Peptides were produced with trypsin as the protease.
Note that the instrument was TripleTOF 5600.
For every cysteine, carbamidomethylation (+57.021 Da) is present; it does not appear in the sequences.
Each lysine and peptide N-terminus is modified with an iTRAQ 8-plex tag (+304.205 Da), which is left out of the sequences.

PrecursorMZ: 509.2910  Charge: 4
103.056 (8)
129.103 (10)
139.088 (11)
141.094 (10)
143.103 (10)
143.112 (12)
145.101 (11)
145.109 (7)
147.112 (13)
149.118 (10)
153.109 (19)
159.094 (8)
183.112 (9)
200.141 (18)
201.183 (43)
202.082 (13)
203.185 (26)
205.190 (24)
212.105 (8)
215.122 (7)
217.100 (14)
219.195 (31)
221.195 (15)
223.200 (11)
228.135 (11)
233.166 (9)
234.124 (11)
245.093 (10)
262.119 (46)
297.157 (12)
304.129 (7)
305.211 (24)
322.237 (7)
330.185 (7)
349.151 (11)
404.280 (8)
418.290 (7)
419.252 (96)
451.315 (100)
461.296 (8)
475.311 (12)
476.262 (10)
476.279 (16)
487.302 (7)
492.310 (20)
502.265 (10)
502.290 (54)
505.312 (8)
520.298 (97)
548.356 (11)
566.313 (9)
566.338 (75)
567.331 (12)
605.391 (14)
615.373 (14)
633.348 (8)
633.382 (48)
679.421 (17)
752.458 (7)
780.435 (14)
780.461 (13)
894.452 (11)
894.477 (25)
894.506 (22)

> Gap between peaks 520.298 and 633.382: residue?
Measured gap 113.084 versus residue mass 113.084: a match to leucine or isoleucine (L/I).

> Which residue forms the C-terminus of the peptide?
Lysine, written K.

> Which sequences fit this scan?
NTLFNLSNFLDK
Match probability: 99%

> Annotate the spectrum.
202.08 [int SN], 305.21 [intact tag], 419.25 [b1], 451.32 [y1], 492.31 [a2], 502.29 [b2-H2O], 520.30 [b2], 566.34 [y2], 605.39 [a3], 615.37 [b3-H2O], 633.38 [b3], 679.42 [y3], 752.46 [a4], 780.46 [b4], 894.48 [b5]

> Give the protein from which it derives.
ENTH domain-containing protein (SNAP91, A0ABI7X603), residues 101 to 112 (not unique: other genes encoding it, 1).